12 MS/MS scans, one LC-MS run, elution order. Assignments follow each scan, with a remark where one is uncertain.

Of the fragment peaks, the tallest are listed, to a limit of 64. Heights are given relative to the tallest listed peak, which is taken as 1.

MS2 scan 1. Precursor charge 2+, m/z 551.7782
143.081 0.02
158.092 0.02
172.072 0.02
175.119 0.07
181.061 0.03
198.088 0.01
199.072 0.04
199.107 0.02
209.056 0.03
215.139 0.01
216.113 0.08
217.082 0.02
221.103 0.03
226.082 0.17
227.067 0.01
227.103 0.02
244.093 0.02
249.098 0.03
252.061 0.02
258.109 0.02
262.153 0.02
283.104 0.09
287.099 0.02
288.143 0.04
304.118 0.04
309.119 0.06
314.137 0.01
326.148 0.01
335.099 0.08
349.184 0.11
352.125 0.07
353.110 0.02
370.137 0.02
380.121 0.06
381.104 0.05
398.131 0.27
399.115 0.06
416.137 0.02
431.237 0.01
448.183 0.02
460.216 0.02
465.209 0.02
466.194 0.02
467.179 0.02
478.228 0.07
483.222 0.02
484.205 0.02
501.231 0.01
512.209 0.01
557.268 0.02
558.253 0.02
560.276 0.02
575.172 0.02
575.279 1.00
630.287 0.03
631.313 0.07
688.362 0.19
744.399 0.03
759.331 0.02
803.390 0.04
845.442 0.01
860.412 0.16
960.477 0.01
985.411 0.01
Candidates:
1. AADTLAEQQR | probable, 90%
Calculated mass: 1101.5415 Da | Backbone bonds with an ion: 7 of 9 | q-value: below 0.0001 | Source protein: Nuclear mitotic apparatus protein 1 (NUMA1, A0ABI0P0E9)
Fragment ions: 175.119 (y1); 631.313 (y5); 744.399 (y6); 143.081 (b2); 560.276 (y4); 158.092 (y1-NH3); 258.109 (b3); 960.477 (y8); 431.237 (y3); 845.442 (y7)
Probably co-isolated: ENGDLPESSR (2+), giving 244.093 (b2); 262.153 (y2); 349.184 (y3); 478.228 (y4); 575.279 (y5); 688.362 (y6); 803.390 (y7); 860.412 (y8)

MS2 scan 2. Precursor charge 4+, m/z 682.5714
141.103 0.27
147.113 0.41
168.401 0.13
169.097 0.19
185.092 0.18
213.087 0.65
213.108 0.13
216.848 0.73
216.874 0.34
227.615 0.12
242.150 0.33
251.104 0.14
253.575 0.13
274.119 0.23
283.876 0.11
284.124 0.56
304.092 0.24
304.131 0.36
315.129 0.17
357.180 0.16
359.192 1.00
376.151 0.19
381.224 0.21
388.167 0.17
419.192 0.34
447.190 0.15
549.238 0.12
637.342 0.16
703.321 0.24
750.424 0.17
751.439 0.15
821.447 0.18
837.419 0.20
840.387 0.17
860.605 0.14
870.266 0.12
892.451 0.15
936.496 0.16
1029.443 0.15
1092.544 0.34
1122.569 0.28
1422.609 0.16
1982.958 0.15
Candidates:
1. APDYPTEGTHRVEFSVTHTQDPDK | probable, 90%
Calculated mass: 2726.2572 Da | Backbone bonds with an ion: 7 of 23 | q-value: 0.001 | Source protein: NIF3-like protein 1 (NIF3L1, Q05B89)
Fragment ions: 359.192 (y3); 284.124 (b3); 147.113 (y1); 419.192 (a4); 141.103 (a2); 703.321 (y6); 169.097 (b2); 376.151 (int(PDY)); 840.387 (y7); 447.190 (b4)

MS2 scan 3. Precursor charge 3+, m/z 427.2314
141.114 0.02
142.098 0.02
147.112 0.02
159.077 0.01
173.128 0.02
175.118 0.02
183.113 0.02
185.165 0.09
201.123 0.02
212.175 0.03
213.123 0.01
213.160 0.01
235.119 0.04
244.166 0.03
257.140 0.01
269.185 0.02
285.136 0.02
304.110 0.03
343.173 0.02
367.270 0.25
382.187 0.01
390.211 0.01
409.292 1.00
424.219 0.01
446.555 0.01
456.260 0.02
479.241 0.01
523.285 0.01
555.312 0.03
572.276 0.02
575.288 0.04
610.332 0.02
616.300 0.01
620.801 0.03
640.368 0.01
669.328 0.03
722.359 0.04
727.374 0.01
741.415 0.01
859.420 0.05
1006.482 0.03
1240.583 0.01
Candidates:
1. GRELPGFVNYK | probable, 90%
Calculated mass: 1278.6721 Da | Backbone bonds with an ion: 7 of 10 | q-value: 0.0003 | Source protein: Interferon-induced GTP-binding protein Mx1 (MX1, P79135)
Fragment ions: 456.260 (b4); 610.332 (b6); 147.112 (y1); 343.173 (b3); 424.219 (y3); 523.285 (y4); 727.374 (y6)
Probably co-isolated: VLSAPPHFHFGQTNR (4+), giving 175.118 (y1); 213.160 (b2); 390.211 (y3); 575.288 (y5); 722.359 (y6); 859.420 (y7); 1006.482 (y8)

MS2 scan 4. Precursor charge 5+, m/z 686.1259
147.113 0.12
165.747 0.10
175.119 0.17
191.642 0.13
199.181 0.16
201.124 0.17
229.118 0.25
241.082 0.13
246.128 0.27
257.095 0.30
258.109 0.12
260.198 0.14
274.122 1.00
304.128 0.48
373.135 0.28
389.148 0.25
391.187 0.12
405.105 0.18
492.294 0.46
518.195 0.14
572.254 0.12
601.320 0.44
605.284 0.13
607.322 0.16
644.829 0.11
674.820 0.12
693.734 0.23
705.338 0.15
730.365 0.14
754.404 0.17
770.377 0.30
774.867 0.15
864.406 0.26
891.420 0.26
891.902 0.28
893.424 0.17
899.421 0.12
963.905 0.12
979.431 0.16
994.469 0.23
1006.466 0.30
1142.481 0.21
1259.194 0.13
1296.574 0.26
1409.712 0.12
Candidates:
1. VRHFSEHPGTSQANVQAAATEMAFEEPIDEK | uncertain, 60%
Fragment ions: 601.320 (y5); 1006.466 (y8); 893.424 (b7); 774.867 (b14^2+); 730.365 (y6); 147.113 (y1); 391.187 (y3)
Probably co-isolated: LC(+57.02)DEQLSSQSHYDFGLR (3+), giving 175.119 (y1); 274.122 (b2); 389.148 (b3); 492.294 (y4); 518.195 (b4); 607.322 (y5); 994.469 (y8)

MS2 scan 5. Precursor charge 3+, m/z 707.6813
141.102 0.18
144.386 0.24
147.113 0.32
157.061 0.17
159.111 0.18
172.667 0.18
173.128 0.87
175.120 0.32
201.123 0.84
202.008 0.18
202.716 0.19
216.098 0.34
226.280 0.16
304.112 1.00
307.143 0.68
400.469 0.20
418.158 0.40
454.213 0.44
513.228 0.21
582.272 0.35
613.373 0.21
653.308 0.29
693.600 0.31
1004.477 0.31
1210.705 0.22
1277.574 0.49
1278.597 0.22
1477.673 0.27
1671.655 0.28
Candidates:
1. ISNTDISISDHTALAQFC(+57.02)K | probable, 90%
Calculated mass: 2120.0208 Da | Backbone bonds with an ion: 7 of 18 | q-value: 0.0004 | Source protein: Trifunctional purine biosynthetic protein adenosine-3 (GART, Q59A32)
Fragment ions: 173.128 (a2); 201.123 (b2); 307.143 (y2); 454.213 (y3); 418.158 (int(SNTD)); 582.272 (y4); 216.098 (int(NT)); 147.113 (y1); 1004.477 (y18^2+); 653.308 (y5); 513.228 (b5-H2O)

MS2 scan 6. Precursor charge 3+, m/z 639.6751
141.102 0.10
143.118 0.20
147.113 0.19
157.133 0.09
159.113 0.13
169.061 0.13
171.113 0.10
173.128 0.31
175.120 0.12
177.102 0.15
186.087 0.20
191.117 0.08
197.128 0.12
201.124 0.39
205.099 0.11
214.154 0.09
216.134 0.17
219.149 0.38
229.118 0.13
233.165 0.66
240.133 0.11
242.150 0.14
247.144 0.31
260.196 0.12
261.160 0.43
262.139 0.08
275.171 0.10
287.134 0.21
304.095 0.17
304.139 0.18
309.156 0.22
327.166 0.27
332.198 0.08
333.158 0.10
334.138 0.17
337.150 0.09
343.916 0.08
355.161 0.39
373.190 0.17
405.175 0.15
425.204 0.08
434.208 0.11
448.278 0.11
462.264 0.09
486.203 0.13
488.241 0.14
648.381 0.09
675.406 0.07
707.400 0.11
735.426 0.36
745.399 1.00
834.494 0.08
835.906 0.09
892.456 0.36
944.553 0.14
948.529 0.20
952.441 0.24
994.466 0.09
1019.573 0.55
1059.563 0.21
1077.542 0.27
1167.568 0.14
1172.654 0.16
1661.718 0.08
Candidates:
1. EGSVMLQIDVDTVRGGLK | probable, 90%
Calculated mass: 1916.0037 Da | Backbone bonds with an ion: 7 of 17 | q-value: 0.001 | Source protein: Methanethiol oxidase (SELENBP1, Q2KJ32)
Fragment ions: 355.161 (b4-H2O); 1059.563 (y10); 147.113 (y1); 1172.654 (y11); 944.553 (y9); 486.203 (b5-H2O); 159.113 (y3^2+); 169.061 (b2-H2O); 260.196 (y2); 707.400 (y13^2+)
Probably co-isolated: FLANVSTVLTSK (2+), giving 261.160 (b2); 332.198 (b3); 448.278 (y4); 735.426 (y7); 834.494 (y8); 948.529 (y9); 1019.573 (y10)

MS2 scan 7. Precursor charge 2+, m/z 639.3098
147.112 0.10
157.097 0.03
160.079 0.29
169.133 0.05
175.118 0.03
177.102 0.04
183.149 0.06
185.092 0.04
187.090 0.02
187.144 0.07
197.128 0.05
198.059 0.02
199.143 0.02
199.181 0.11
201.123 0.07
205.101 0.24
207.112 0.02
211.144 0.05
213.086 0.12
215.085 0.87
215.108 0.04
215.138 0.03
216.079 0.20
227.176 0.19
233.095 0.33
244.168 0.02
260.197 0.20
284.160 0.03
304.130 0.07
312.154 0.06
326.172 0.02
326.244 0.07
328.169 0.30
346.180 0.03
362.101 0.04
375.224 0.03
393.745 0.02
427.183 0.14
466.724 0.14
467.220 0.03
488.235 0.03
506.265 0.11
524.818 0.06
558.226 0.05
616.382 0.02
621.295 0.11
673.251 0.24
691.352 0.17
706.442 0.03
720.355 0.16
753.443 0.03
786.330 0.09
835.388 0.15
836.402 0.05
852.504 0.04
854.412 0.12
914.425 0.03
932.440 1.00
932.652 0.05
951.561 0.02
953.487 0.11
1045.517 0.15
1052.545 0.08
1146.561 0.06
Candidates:
1. MTLPDVDMDLK | secure, 99%
Calculated mass: 1276.6043 Da | Backbone bonds with an ion: 10 of 10 | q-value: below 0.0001 | Source protein: AHNAK nucleoprotein (AHNAK, A0A3Q1NE82)
Fragment ions: 932.440 (y8); 215.085 (b2-H2O); 233.095 (b2); 328.169 (b3-H2O); 205.101 (a2); 673.251 (int(PDVDMD)); 260.197 (y2); 720.355 (y6); 835.388 (y7); 1045.517 (y9); 427.183 (int(PDVD)); 466.724 (y8^2+); 213.086 (int(PD)); 621.295 (y5); 506.265 (y4); 147.112 (y1); 187.144 (int(TL-CO)); 183.149 (int(LP-CO)); 1146.561 (y10); 312.154 (int(PDV)); 197.128 (int(TL-H2O)); 558.226 (int(PDVDM)); 211.144 (int(LP)); 362.101 (int(DMD)); 185.092 (int(PD-CO)); 375.224 (y3); 914.425 (y8-H2O); 346.180 (b3); 215.138 (int(TL)); 326.172 (int(LPD))

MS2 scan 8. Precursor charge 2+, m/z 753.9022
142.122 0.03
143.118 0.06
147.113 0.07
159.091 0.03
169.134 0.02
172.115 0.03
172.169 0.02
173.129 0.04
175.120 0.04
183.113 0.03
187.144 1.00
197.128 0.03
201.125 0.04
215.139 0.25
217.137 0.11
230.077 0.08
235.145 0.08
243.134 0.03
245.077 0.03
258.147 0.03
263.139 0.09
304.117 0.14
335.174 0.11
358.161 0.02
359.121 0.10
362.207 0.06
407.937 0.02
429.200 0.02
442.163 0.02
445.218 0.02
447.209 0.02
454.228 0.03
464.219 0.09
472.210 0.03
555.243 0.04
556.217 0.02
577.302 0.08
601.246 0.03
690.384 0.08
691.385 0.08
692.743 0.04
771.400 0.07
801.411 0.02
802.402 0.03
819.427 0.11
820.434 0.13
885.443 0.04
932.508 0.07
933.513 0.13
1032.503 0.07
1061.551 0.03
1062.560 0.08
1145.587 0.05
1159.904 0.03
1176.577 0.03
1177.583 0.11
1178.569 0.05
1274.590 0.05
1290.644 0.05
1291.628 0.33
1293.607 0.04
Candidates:
1. YVVLFNPLEQER | probable, 90%
Calculated mass: 1505.7878 Da | Backbone bonds with an ion: 6 of 11 | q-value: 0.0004 | Source protein: Alpha-mannosidase (MAN2A2, E1BGJ4)
Fragment ions: 263.139 (b2); 235.145 (a2); 1032.503 (y8); 771.400 (y6); 362.207 (b3); 1145.587 (y9); 175.120 (y1); 885.443 (y7)
Probably co-isolated: TLNDELEIIEGMK (2+), giving 147.113 (y1); 215.139 (b2); 335.174 (y3); 464.219 (y4); 577.302 (y5); 690.384 (y6); 819.427 (y7); 932.508 (y8); 1061.551 (y9); 1176.577 (y10)

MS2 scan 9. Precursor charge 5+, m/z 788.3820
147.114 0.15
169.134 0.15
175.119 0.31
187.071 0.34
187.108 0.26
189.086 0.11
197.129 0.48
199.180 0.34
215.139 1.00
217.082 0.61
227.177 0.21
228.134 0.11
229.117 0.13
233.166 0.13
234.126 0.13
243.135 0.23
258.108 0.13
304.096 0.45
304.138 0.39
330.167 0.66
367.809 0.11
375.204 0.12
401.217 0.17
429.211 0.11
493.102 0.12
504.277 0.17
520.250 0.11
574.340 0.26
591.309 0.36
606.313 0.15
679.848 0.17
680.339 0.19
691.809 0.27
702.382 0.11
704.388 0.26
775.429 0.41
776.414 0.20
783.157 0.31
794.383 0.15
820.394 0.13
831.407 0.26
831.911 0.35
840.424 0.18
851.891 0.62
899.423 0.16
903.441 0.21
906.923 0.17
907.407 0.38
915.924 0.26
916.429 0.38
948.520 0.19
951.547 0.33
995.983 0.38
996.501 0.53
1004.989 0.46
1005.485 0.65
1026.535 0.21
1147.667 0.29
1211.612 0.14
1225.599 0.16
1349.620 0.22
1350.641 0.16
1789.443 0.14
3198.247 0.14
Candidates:
1. EIGEATEHLTRLEAELTDVQDDNFNANHALSSLER | probable, 90%
Calculated mass: 3936.8726 Da | Backbone bonds with an ion: 15 of 34 | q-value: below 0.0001 | Source protein: Laminin subunit beta-2 (LAMB2, E1BDK6)
Fragment ions: 215.139 (a2); 330.167 (int(LTD)); 1005.485 (b18^2+ 13C); 851.891 (y15^2+); 217.082 (int(TD)); 996.501 (b18-NH3^2+); 1004.989 (b18^2+); 775.429 (y7); 995.983 (b18-H2O^2+); 916.429 (y16^2+ 13C); 907.407 (y16-NH3^2+); 591.309 (y5); 831.911 (b15-NH3^2+); 187.071 (int(GE)); 175.119 (y1); 831.407 (b15-H2O^2+); 915.924 (y16^2+); 704.388 (y6); 243.135 (b2); 1026.535 (y9); 840.424 (b15^2+); 504.277 (y4); 906.923 (y16-H2O^2+); 679.848 (y12^2+); 794.383 (y14^2+); 606.313 (y11^2+); 1211.612 (y11); 258.108 (int(GEA)); 820.394 (y22^3+); 228.134 (int(VQ)); 189.086 (int(TD-CO))

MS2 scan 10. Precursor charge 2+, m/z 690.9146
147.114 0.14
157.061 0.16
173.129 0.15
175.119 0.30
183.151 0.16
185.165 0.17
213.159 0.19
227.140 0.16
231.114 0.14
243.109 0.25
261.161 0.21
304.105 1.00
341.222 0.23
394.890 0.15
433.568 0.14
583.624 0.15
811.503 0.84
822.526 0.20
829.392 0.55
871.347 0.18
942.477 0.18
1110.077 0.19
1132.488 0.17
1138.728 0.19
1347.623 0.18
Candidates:
1. NQTLIPLLLEAR | probable, 90%
Calculated mass: 1379.8136 Da | Backbone bonds with an ion: 3 of 11 | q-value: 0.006 | Source protein: Ankyrin repeat domain 22 (ANKRD22, A2VDV1)
Fragment ions: 811.503 (y7); 175.119 (y1); 243.109 (b2); 1138.728 (y10)

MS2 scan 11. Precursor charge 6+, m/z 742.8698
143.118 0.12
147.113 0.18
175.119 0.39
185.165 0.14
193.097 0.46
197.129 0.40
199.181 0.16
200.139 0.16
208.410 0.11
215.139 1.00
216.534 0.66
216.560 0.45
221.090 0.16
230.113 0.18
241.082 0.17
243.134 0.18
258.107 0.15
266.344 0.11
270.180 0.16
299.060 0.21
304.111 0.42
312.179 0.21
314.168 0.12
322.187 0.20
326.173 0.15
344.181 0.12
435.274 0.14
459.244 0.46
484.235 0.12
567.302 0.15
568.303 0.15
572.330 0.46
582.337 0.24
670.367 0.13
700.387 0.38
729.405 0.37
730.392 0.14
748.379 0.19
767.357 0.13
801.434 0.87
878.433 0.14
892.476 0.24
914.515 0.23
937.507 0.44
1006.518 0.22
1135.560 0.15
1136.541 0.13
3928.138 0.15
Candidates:
1. ELASLHDQHLNRPTLDDSSEQEHAIEITTQEITQLFHR | probable, 90%
Calculated mass: 4451.1742 Da | Backbone bonds with an ion: 10 of 37 | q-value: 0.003 | Source protein: Syntaxin-16 (STX16, A0AAA9TZC1)
Fragment ions: 215.139 (a2); 801.434 (y6); 459.244 (y3); 572.330 (y4); 304.111 (int(SSE)); 175.119 (y1); 700.387 (y5); 914.515 (y7); 312.179 (y2); 322.187 (int(HAI)); 243.134 (b2); 326.173 (b6^2+); 314.168 (b3); 344.181 (int(EIT))

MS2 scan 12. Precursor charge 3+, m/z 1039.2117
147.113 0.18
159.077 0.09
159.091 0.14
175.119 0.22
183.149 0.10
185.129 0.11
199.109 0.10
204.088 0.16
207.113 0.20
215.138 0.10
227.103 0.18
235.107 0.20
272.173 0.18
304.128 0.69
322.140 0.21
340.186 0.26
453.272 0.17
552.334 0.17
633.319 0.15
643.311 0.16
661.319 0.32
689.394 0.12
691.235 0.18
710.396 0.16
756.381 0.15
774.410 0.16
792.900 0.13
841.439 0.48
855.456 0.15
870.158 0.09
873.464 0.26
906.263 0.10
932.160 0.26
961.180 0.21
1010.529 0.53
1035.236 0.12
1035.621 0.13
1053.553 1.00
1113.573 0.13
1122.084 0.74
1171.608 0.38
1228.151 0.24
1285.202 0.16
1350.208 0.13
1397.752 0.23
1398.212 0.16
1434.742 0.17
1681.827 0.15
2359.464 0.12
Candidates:
1. AYSPELIVHPVLDSPEAVRDVEQWLPR | probable, 90%
Calculated mass: 3114.6138 Da | Backbone bonds with an ion: 9 of 26 | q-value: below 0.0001 | Source protein: ATP-dependent (S)-NAD(P)H-hydrate dehydratase (NAXD, E1BNQ4)
Fragment ions: 1053.553 (y18^2+); 1122.084 (y19^2+); 304.128 (b3-H2O); 1010.529 (b9); 841.439 (y14^2+); 1171.608 (y20^2+); 661.319 (b6); 340.186 (int(PEL)); 873.464 (b8); 1228.151 (y21^2+); 1397.752 (y24^2+); 175.119 (y1); 961.180 (y25^3+); 322.140 (b3); 235.107 (b2); 207.113 (a2); 272.173 (y2); 227.103 (int(PE)); 1434.742 (b13); 453.272 (int(PELI)); 643.311 (b6-H2O); 774.410 (b7); 855.456 (b8-H2O); 756.381 (b7-H2O); 159.091 (immonium W); 1113.573 (y19-NH3^2+); 689.394 (int(PELIVH)); 199.109 (int(PE-CO))

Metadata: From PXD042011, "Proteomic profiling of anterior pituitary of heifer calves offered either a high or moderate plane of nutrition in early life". The sample derives from Bos taurus. For digestion, trypsin was used. Fragmentation by HCD; spectra measured on Q Exactive HF.